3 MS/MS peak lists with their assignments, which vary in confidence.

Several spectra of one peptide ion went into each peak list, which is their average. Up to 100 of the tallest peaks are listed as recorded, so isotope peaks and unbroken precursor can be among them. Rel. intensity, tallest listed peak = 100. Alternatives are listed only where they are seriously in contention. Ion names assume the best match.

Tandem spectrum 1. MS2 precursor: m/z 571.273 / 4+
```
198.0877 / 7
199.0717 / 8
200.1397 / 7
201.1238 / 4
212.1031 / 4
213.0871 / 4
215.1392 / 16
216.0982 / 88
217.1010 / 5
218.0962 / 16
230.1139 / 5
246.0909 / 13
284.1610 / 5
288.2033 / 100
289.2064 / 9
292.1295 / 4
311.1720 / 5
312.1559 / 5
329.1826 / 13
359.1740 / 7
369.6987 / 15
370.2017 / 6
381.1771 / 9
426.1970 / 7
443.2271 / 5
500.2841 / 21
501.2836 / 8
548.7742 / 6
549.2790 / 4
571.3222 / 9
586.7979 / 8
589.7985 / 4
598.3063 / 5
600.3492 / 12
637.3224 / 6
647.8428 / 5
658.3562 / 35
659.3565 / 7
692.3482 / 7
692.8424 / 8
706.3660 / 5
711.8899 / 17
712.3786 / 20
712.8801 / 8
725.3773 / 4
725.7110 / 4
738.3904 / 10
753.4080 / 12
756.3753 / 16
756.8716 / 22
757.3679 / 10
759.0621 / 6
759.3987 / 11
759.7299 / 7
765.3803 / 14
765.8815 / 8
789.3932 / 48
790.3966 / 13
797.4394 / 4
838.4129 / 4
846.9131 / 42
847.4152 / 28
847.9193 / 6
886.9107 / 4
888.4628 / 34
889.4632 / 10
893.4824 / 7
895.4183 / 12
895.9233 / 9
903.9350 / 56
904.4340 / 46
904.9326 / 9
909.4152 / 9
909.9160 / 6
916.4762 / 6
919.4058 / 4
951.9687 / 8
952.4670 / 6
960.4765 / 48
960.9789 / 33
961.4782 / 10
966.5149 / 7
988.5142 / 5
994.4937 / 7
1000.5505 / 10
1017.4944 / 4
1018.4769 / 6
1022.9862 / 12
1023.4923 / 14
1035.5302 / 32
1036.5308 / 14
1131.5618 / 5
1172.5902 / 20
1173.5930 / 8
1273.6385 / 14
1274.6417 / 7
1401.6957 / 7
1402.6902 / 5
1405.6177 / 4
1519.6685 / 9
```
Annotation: 288.2033 (y2); 500.2841 (y4); 658.3562 (y6); 789.3932 (y7); 888.4628 (y8); 1035.5302 (y9); 1172.5902 (y10); 586.7979 (y10^2); 1273.6385 (y11); 637.3224 (y11^2); 1401.6957 (y12); 765.3803 (y13^2); 846.9131 (y14^2); 903.9350 (y15^2); 960.4765 (y16^2); 1017.4944 (y17^2); 692.3482 (y12-18^2); 692.8424 (y12-17^2); 756.3753 (y13-18^2); 756.8716 (y13-17^2); 895.4183 (y15-17^2); 951.9687 (y16-17^2); 198.0877 (internal TN-18); 212.1031 (internal QT-18); 213.0871 (internal PD); 216.0982 (internal TN); 230.1139 (internal QT); 292.1295 (internal YQ); 311.1720 (internal TNL-18); 329.1826 (internal TNL); 443.2271 (internal TNLN); 217.1010 (internal TN M+1); 289.2064 (y2 M+1); 501.2836 (y4 M+1); 659.3565 (y6 M+1); 757.3679 (y13-17^2 M+1); 765.8815 (y13^2 M+1); 790.3966 (y7 M+1); 847.4152 (y14^2 M+1); 847.9193 (y14^2 M+2); 889.4632 (y8 M+1); 895.9233 (y15-17^2 M+1); 904.4340 (y15^2 M+1); 904.9326 (y15^2 M+2); 952.4670 (y16-17^2 M+1); 960.9789 (y16^2 M+1); 961.4782 (y16^2 M+2); 1036.5308 (y9 M+1); 1173.5930 (y10 M+1); 1274.6417 (y11 M+1); 1402.6902 (y12 M+1)
Best candidate: M(+15.99)TNLNYQQTHFVMSAPDIR
Posterior probability: 0.99
Not ruled out: none close
Elemental formula: C98H152N28O31S2
Intensity explained: 71%
Organism: Escherichia coli
Order not fixed by the main ion series: M1-T2, S14-A15, P16-D17, I18-R19

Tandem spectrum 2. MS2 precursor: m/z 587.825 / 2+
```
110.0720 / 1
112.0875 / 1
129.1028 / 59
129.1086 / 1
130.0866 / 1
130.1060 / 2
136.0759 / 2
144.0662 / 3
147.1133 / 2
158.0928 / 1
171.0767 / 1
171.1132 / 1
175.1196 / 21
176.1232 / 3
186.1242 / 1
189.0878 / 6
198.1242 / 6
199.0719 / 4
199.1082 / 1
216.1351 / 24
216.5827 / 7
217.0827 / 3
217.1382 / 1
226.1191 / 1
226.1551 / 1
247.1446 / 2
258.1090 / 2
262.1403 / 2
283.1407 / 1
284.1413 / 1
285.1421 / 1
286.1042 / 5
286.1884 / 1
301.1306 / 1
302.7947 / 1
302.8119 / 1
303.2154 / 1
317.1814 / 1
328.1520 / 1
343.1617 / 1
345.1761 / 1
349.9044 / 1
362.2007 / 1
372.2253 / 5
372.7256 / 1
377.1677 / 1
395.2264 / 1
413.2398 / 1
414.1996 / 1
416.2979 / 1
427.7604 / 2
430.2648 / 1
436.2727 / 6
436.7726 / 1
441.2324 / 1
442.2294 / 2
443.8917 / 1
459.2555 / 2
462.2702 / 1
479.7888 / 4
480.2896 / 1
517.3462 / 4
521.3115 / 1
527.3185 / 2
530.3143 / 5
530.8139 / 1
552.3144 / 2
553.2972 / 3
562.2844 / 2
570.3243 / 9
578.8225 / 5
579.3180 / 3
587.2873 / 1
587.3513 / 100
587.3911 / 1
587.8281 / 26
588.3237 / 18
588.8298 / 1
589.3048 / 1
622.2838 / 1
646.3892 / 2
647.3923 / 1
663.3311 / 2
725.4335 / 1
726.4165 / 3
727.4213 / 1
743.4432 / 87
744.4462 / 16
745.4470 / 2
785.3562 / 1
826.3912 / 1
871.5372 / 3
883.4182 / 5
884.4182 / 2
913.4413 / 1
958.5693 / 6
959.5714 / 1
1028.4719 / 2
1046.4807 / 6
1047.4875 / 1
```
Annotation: 175.1196 (y1); 303.2154 (y2); 416.2979 (y3); 517.3462 (y4); 646.3892 (y5); 743.4432 (y6); 372.2253 (y6^2); 871.5372 (y7); 436.2727 (y7^2); 958.5693 (y8); 479.7888 (y8^2); 530.3143 (y9^2); 158.0928 (y1-17); 286.1884 (y2-17); 725.4335 (y6-18); 726.4165 (y6-17); 427.7604 (y7-17^2); 521.3115 (y9-18^2); 199.0719 (b2-18); 286.1042 (b3-18); 414.1996 (b4-18); 189.0878 (a2); 578.8225 (parent-18^2); 587.8281 (parent^2); 198.1242 (internal SK-18); 216.1351 (internal SK); 226.1551 (internal KP); 317.1814 (internal TSK); 328.1520 (internal PET); 441.2324 (internal PETI); 442.2294 (internal SKPE); 112.0875 (imm(R-17)); 176.1232 (y1 M+1); 217.1382 (internal SK M+1); 372.7256 (y6^2 M+1); 436.7726 (y7^2 M+1); 480.2896 (y8^2 M+1); 530.8139 (y9^2 M+1); 579.3180 (parent-18^2 M+1); 588.3237 (parent^2 M+1); 588.8298 (parent^2 M+2); 647.3923 (y5 M+1); 727.4213 (y6-17 M+1); 744.4462 (y6 M+1); 745.4470 (y6 M+2); 959.5714 (y8 M+1)
Best candidate: DTSKPETIKR
Posterior probability: 0.99
Not ruled out: none close
Elemental formula: C49H87N15O18
Intensity explained: 54%
Order not fixed by the main ion series: none

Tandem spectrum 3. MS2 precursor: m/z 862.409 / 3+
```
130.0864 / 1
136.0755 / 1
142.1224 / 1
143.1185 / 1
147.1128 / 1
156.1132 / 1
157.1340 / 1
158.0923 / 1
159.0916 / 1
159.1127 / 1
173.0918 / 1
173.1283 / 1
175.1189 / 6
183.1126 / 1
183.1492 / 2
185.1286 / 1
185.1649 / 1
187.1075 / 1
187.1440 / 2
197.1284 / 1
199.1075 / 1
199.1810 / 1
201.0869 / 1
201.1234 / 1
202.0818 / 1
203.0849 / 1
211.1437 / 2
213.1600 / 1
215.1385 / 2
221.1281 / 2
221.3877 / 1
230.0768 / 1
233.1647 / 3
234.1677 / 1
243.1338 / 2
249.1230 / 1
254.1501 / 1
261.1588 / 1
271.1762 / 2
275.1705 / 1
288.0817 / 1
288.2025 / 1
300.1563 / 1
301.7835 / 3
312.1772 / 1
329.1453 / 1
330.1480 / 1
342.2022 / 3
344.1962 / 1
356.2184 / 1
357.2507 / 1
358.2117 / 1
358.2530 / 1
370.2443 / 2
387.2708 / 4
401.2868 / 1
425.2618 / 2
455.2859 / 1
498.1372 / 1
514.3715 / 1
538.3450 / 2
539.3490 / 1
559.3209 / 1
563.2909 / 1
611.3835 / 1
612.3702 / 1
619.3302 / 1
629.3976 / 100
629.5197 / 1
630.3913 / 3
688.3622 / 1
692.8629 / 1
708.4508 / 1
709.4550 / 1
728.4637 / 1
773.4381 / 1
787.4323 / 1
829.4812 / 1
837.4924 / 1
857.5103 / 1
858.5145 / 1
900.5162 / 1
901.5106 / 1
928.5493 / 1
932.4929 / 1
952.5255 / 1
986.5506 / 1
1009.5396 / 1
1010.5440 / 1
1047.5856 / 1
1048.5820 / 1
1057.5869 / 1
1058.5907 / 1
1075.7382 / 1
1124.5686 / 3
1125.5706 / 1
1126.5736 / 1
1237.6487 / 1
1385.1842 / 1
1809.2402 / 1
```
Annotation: 175.1189 (y1); 288.2025 (y2); 401.2868 (y3); 514.3715 (y4); 629.3976 (y5); 728.4637 (y6); 857.5103 (y7); 986.5506 (y8); 1057.5869 (y9); 158.0923 (y1-17); 271.1762 (y2-17); 611.3835 (y5-18); 612.3702 (y5-17); 356.2184 (y6-17^2); 201.1234 (a2); 173.0918 (internal TA); 201.0869 (internal AE); 202.0818 (internal DN-28); 215.1385 (internal EI-28); 230.0768 (internal DN); 243.1338 (internal EI); 342.2022 (internal DIL); 455.2859 (internal DILL); 136.0755 (imm(Y)); 630.3913 (y5 M+1); 858.5145 (y7 M+1); 1058.5907 (y9 M+1)
Best candidate: IDY(+79.97)NEIDDNRVTAEEVDILLR
Posterior probability: 0.40
Not ruled out: IDYNEIDDNRVT(+79.97)AEEVDILLR (confidence 0.20)
Positional isomers that this scan does not fully resolve.

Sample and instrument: This one is from Escherichia coli. Fragmented using HCD.